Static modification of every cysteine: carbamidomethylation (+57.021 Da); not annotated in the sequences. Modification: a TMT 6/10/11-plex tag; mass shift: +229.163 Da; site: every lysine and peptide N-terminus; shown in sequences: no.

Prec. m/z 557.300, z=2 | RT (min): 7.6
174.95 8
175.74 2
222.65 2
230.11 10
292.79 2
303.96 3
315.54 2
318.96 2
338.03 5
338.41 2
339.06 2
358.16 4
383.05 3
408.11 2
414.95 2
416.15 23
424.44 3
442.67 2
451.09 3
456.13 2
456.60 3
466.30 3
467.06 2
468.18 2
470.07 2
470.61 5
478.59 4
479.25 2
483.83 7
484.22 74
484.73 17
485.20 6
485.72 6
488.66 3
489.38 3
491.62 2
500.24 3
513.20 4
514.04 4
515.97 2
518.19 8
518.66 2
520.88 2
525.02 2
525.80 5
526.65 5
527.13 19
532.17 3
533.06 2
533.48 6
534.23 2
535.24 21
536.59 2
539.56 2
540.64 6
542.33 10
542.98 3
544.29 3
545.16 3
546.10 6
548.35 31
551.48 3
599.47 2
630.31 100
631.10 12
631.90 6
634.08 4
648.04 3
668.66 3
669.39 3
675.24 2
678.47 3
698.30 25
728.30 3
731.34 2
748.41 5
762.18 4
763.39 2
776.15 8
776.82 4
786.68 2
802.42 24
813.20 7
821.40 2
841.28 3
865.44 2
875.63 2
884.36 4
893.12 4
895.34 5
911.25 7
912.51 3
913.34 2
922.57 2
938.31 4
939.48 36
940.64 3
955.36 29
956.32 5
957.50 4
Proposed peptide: ADVDTAHR
Estimated confidence: very high
Mods: only the fixed ones
Elemental formula: C43[13C]4H77N14[15N]O16
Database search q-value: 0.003
Protein: HTH-type transcriptional regulator YjdC (yjdC, P0ACU7)
Neutral mass: 1112.585 Da
Specificity: one end was not made by the enzyme
Peak identities:
416.15: b2
466.30: y4-H2O
484.22: y4
548.35: precursor-H2O(2+)
630.31: b4
698.30: y6
731.34: b5
802.42: b6
939.48: b7
940.64: b7 13C

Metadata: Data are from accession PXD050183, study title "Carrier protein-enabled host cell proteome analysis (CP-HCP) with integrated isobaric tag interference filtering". Source organism: Escherichia coli. The sample: strain: DH5-alpha; material: cell lysate digest; medium: LB broth. The proteins underwent trypsin digestion. The instrument was Orbitrap Fusion, and the fragmentation method was CID. Low-resolution MS/MS; allow 0.5 m/z on fragment masses.